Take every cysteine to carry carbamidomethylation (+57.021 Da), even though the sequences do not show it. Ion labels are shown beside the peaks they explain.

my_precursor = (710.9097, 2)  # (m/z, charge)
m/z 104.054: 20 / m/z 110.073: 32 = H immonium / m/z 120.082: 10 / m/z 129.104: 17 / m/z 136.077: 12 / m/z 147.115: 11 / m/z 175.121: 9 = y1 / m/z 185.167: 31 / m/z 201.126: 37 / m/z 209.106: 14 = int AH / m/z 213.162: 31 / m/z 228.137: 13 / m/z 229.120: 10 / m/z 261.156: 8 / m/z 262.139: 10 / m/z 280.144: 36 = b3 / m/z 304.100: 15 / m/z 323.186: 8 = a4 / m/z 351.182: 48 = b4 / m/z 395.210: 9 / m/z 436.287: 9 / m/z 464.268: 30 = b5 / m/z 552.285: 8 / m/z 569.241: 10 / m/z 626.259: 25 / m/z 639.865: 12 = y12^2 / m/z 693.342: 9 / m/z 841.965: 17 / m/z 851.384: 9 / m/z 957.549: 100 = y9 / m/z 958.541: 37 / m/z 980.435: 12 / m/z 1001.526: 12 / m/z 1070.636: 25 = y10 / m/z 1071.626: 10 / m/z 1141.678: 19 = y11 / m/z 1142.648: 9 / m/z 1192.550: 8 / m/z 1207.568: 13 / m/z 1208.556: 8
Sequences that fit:
1) AAHALPTTLGALER (fairly high, 90%)
PTMs: none
Elemental formula: C62H105N19O19
Theoretical neutral mass: 1419.7834 Da
Error: +15.1 ppm
Matched intensity: 44%
Backbone bonds with an ion: 5 of 13
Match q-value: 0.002
Source protein: Procollagen galactosyltransferase 1 (COLGALT1, Q8NBJ5)

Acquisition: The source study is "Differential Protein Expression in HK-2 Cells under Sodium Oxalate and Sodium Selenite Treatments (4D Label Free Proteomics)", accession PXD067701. This sample is of Homo sapiens origin. Recorded for this sample: strain: HK-2; material: cells. The proteins had been digested by trypsin. Tandem mass spectra were obtained on Q Exactive by means of HCD fragmentation.